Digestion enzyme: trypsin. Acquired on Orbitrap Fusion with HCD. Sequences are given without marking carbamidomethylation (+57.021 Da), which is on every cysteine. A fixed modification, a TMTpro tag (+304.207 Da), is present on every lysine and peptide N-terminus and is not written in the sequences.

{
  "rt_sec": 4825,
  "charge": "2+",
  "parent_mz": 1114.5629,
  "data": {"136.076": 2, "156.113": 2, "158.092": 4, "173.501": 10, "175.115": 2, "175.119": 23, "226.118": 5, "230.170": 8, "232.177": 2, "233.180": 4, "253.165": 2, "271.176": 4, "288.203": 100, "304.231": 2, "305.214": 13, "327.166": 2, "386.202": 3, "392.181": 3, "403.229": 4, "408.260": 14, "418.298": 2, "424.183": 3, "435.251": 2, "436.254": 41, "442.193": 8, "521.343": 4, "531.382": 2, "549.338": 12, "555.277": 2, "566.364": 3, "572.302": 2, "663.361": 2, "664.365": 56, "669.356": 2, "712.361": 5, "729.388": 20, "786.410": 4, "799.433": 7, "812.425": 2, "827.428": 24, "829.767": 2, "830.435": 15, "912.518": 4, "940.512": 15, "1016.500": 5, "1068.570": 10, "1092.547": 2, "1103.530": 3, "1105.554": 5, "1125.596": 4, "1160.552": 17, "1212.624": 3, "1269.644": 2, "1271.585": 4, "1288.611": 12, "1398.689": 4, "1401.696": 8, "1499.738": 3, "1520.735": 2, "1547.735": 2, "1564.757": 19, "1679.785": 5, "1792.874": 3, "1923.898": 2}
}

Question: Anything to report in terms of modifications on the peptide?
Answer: None.

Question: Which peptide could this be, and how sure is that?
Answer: MLDYLQGSGETPQTDIR
Posterior probability: 99%
Alternative assignments: n/a

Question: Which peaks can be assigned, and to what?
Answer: 136.076 (imm. Y) | 158.092 (y1-NH3) | 175.119 (y1) | 226.118 (internal PQ) | 271.176 (y2-NH3) | 288.203 (y2) | 305.214 (tag ion) | 327.166 (internal TPQ) | 386.202 (y3-NH3) | 392.181 (internal LDY) | 403.229 (y3) | 408.260 (a1) | 436.254 (b1) | 442.193 (internal PQTD) | 521.343 (a2) | 549.338 (b2) | 555.277 (internal PQTDI) | 664.365 (b3) | 712.361 (y6-NH3) | 729.388 (y6) | 799.433 (a4) | 812.425 (y7-H2O) | 827.428 (b4) | 830.435 (y7) | 912.518 (a5) | 940.512 (b5) | 1016.500 (y9) | 1068.570 (b6) | 1103.530 (y10) | 1105.554 (precursor-H2O 2+) | 1125.596 (b7) | 1160.552 (y11) | 1212.624 (b8) | 1269.644 (b9) | 1271.585 (y12-NH3) | 1288.611 (y12) | 1398.689 (b10) | 1401.696 (y13) | 1499.738 (b11) | 1547.735 (y14-NH3) | 1564.757 (y14) | 1679.785 (y15) | 1792.874 (y16) | 1923.898 (b15-NH3)

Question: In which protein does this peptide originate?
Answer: Glucosidase II alpha subunit (Ganab, D3ZAN3), residues 360 to 376 (other genes whose proteins hold it: 1).

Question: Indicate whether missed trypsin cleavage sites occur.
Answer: No, none.